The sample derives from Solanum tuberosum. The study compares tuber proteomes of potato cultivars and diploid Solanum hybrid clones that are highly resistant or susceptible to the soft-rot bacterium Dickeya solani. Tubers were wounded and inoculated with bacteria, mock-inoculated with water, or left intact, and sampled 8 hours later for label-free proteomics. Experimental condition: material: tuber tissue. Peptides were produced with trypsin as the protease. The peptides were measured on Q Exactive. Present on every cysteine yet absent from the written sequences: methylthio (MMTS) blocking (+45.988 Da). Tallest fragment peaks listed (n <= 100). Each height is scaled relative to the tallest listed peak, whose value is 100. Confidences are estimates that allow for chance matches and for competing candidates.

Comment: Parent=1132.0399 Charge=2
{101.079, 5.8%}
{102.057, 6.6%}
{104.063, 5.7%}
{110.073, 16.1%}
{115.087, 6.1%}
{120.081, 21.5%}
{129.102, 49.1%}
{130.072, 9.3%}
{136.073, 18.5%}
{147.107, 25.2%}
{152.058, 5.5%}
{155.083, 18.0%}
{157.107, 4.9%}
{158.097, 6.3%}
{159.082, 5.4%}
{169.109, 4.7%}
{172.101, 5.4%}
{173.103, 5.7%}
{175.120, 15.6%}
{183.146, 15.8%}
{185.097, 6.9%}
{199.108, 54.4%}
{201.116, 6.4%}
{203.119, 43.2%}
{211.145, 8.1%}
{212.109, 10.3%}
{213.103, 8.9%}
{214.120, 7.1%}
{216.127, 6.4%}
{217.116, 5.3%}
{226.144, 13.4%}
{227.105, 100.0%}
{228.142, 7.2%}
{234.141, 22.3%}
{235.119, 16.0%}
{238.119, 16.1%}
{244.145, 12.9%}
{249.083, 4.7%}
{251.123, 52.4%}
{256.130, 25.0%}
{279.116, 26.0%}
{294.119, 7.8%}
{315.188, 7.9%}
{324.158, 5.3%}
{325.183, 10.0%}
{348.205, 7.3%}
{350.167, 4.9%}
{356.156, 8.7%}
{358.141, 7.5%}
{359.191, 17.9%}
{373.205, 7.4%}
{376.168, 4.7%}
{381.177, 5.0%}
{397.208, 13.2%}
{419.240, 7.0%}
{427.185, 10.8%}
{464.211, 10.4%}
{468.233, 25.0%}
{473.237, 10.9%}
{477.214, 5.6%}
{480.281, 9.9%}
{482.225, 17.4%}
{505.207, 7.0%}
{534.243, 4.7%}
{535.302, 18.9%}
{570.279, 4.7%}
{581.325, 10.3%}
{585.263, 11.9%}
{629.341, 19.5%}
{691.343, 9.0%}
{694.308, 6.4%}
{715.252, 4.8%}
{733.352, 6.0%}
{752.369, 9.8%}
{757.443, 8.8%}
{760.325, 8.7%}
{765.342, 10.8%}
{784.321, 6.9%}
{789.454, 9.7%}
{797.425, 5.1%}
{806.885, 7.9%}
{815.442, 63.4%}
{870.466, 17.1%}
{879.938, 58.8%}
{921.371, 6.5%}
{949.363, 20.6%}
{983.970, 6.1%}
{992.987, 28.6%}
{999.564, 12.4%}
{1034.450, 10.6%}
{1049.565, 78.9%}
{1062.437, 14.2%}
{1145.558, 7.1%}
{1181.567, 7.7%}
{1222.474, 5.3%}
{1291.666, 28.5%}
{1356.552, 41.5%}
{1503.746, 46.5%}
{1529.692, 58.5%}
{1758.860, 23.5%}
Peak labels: y_3 at 359.191, y_4 at 473.237, y_5 at 629.341, y_6 at 757.443, y_8 at 999.564, y_10 at 1291.666, y_12 at 1503.746, y_12 2+ at 752.369, y_15 at 1758.860, y_15 2+ at 879.938, y_17 2+ at 992.987, b_2 at 279.116, b_3 at 376.168, b_4 at 505.207, b_7 at 760.325, y_1-H2O at 129.102, y_17-H2O 2+ at 983.970, a_2 at 251.123, a_4 at 477.214, int. PGT-H2O at 238.119, int. PGT at 256.130, int. PEP at 324.158, int. MPE at 358.141, int. PEPG at 381.177, int. PEPGT at 482.225, Imm-F at 120.081
Suggested sequence: FMPEPGTPDYEELKRNPDK
Estimated confidence: 0.99
Could also be: none found
Mods: none; Monoisotopic mass: 2262.0627 Da; Precursor neutral mass: 2262.065 Da